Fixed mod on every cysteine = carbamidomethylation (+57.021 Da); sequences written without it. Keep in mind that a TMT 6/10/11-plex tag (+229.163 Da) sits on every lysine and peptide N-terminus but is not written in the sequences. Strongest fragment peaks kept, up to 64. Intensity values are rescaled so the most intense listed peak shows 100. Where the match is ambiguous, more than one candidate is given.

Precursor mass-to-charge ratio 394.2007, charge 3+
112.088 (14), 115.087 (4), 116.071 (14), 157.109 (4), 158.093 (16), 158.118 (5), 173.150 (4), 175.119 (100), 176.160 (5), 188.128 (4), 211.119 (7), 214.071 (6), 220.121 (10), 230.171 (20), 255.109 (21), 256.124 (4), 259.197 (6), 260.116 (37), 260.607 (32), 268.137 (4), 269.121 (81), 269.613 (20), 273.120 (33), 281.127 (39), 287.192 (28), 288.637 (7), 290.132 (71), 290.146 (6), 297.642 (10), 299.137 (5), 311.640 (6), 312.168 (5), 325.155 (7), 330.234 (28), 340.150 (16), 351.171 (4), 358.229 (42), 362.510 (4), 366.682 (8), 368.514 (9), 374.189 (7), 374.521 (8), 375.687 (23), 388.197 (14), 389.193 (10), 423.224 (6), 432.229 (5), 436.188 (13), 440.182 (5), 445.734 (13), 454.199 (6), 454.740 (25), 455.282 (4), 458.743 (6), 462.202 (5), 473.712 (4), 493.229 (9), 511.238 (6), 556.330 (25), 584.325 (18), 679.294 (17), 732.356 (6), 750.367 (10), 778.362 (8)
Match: unidentified
Neutral mass: 1179.580 Da

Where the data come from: The sample was obtained from Mus musculus. Sample details: strain: C57BL/6 background; material: tibialis anterior muscle; health: mixed: healthy and Duchenne muscular dystrophy models; time: 16 weeks of age; multiplexed genotypes: wild type, mdx, mdx52 (3 mice each); fraction: IEF fraction 40. Protease for the digest: trypsin. Instrument used: Q Exactive. Fragmentation used: HCD.